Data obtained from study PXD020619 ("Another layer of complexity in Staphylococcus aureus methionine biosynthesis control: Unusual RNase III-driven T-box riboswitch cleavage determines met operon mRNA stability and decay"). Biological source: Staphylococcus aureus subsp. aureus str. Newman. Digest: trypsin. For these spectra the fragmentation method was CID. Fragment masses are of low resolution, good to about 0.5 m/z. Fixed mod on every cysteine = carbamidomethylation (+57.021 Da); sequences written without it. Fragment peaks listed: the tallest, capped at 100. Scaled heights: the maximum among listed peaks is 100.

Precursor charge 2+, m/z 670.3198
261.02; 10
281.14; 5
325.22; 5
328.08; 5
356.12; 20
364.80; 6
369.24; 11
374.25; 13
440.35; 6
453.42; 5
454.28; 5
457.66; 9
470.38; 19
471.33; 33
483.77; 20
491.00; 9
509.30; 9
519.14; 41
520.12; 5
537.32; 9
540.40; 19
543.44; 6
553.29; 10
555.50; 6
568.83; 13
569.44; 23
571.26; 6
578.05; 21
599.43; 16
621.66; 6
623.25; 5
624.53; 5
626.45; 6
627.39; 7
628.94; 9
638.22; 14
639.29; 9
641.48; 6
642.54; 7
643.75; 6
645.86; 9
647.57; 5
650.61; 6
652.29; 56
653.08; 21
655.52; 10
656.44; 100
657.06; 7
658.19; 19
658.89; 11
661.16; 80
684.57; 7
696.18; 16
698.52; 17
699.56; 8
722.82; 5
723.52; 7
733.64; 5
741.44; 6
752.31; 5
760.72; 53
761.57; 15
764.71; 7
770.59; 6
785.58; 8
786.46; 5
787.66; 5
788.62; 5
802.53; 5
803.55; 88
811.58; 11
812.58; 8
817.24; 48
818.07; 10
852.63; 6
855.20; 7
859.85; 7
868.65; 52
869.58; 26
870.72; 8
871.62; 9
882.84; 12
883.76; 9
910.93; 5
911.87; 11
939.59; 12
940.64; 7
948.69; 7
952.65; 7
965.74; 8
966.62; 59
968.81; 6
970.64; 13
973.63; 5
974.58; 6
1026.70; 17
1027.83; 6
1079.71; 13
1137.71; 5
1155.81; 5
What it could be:
#1 EMIYFGQTQGR[Label:13C(6)15N(4)] [99%]
Modified residues: a heavy SILAC label on R11 | Mass error: -1.2 ppm | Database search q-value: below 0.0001 | Protein match: Staphopain A (sspP, P65825) | Location: 283-293 | Observed mass: 1338.625 Da | Residues the ladder does not order: E1-M2, Q9-R11
Ions assigned:
  471.33 y4
  599.43 y5
  656.44 y6
  803.55 y7
  966.62 y8
  1079.71 y9
  540.40 y9 2+
  374.25 b3
  537.32 b4
  741.44 b6
  970.64 b8
  453.42 y4-H2O
  723.52 b6-H2O
  1137.71 b10-H2O
  509.30 a4
  661.16 p-H2O 2+